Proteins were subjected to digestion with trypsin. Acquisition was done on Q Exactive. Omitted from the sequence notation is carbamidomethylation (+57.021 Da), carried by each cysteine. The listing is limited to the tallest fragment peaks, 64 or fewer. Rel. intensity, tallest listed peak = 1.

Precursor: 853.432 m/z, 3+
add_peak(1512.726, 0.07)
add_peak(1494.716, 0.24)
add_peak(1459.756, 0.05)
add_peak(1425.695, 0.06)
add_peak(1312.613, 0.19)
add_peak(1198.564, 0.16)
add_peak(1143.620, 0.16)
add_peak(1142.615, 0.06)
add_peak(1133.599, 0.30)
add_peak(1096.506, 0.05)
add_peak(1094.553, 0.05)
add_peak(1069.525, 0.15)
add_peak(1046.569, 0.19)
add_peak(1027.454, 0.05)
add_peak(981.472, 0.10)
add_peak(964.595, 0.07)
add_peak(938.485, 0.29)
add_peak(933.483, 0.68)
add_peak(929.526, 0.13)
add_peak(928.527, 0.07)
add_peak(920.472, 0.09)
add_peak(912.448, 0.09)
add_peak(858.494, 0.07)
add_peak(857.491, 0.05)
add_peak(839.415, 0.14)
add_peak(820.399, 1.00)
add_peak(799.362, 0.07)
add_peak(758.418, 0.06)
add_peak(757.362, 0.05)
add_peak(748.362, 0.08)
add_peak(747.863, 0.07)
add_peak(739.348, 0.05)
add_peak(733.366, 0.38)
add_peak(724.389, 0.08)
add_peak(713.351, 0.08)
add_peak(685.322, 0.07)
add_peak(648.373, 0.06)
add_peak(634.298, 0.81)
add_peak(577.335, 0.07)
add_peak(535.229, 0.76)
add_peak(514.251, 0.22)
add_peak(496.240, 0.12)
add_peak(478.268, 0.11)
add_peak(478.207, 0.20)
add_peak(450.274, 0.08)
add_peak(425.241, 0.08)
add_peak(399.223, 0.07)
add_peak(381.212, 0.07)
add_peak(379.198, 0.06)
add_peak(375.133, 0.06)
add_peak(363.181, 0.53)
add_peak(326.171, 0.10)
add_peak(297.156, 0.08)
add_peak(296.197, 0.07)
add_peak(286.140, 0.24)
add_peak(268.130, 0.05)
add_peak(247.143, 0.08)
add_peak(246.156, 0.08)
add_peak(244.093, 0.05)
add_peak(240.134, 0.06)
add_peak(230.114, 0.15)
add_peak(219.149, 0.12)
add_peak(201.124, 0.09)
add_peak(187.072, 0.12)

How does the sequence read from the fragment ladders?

Converting the precursor at m/z 853.432 (3+) to neutral mass gives 2557.274 Da.

Beginning at water plus a proton (19.018), read the y ions from the C-terminus:
y 363.181: +344.163 = a gap, left open
y 478.207: +115.026 = D
y 535.229: +57.022 = G
y 634.298: +99.069 = V
y 733.366: +99.068 = V
y 820.399: +87.033 = S
y 933.483: +113.084 = L/I
y 1046.569: +113.086 = L/I
y 1133.599: +87.030 = S
Intact peptide (MH+) less the final y ion: 1424.68 = a gap, left open

b ladder from the N-terminus, baseline proton = 1.007:
b 187.072: +186.065 = a gap that fits W, or A + D, or E + G (order open)
b 286.140: +99.068 = V
b 399.223: +113.083 = L/I
b 514.251: +115.028 = D
b 724.389: +210.138 = a gap that fits L/I + P (order open)
b 839.415: +115.026 = D
b 938.485: +99.070 = V
b 1069.525: +131.040 = M
b 1198.564: +129.039 = E
b 1312.613: +114.049 = N
b 1425.695: +113.082 = L/I
b 1512.726: +87.031 = S

From these steps alone: <186.065>VLD<210.138>DVMENLSLLSVVGD<344.163>. Read L as L or I.

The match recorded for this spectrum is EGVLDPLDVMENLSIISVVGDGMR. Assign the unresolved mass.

186.065 Da is EG, whose residues add up to 186.064.
210.138 Da is PL, whose residues add up to 210.137.
344.163 Da is GMR, whose residues add up to 344.163.
The peptide's calculated mass is 2557.277 Da.

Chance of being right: 99%
Labelled peaks:
b2 187.072
internal-LS 201.124
internal-EN 244.093
b3-H2O 268.130
b3 286.140
internal-LDP 326.171
y3 363.181
internal-MEN 375.133
b4-H2O 381.212
b4 399.223
internal-VLDP 425.241
y4 478.207
b5-H2O 496.240
b5 514.251
y5 535.229
y6 634.298
internal-PLDVME 685.322
b7 724.389
y7 733.366
y8 820.399
b8 839.415
b9-H2O 920.472
y9 933.483
b9 938.485
y10 1046.569
b10 1069.525
y11 1133.599
b11 1198.564
b12 1312.613
b13 1425.695
b14-H2O 1494.716
b14 1512.726
Likely co-fragmented peptide: FVESVDVAVNLGIDAR, charge 2, m/z 852.45; its peaks: y2 246.156, b2 247.143, y7 758.418, y8 857.491, y9 928.527, y11 1142.615